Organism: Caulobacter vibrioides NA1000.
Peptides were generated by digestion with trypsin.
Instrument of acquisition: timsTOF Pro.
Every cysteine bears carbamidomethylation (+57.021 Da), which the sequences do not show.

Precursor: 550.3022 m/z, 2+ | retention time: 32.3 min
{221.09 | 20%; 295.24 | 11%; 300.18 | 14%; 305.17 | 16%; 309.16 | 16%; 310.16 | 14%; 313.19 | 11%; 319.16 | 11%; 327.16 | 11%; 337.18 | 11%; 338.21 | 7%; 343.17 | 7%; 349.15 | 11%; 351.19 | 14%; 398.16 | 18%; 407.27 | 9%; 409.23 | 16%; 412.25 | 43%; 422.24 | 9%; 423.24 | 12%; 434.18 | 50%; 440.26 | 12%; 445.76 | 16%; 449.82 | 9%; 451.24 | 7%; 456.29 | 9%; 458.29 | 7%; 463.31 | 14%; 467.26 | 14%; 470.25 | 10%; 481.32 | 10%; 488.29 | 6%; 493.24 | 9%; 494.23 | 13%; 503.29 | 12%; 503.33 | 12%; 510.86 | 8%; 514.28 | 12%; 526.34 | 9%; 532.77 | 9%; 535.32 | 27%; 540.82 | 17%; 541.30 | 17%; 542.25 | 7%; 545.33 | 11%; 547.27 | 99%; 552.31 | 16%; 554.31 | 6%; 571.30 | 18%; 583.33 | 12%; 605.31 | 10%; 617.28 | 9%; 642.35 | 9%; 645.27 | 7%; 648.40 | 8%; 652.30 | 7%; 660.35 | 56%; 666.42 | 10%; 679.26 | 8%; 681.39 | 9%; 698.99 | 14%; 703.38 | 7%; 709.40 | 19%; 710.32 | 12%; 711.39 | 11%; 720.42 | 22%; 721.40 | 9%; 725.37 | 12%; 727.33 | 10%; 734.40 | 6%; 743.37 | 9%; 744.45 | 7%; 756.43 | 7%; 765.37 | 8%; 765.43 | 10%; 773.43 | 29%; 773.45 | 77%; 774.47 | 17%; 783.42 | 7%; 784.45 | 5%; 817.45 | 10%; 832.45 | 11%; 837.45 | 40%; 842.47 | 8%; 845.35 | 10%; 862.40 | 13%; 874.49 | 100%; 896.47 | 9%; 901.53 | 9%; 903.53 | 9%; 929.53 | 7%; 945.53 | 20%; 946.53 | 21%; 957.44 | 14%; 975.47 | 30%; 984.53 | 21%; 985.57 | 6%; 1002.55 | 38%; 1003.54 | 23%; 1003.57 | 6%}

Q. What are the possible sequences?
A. PGATLLLDDGK
Confidence: 99%
Alternative assignments: nothing close

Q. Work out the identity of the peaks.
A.
309.16: b4-H2O
319.16: y3
422.24: b5-H2O
434.18: y4
535.32: b6-H2O
541.30: precursor-H2O++
547.27: y5
642.35: y6-H2O
648.40: b7-H2O
660.35: y6
666.42: b7
773.45: y7
874.49: y8
896.47: b9
945.53: y9
946.53: y9 13C
984.53: y10-H2O
1002.55: y10

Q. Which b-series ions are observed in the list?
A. b7 and b9.